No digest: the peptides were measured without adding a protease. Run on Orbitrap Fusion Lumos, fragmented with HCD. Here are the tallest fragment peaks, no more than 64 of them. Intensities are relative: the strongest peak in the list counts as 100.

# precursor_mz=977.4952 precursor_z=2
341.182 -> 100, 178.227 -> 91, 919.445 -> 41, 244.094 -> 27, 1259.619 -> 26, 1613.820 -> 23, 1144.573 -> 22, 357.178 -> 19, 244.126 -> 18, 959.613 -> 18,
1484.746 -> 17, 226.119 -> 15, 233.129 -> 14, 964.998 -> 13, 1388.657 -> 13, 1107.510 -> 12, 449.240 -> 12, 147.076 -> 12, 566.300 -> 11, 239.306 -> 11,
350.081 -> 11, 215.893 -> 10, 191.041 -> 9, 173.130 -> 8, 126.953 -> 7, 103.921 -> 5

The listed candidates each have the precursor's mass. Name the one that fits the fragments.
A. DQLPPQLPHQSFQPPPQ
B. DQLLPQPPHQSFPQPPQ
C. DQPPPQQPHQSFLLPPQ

It is B, DQLLPQPPHQSFPQPPQ.

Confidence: very strong
Fragment matches:
- 147.076: y1
- 226.119: y2-H2O
- 244.094: b2
- 244.126: y2
- 341.182: y3
- 357.178: b3
- 566.300: y5
- 1144.573: y10-H2O
- 1259.619: y11
- 1484.746: y13
- 1613.820: b14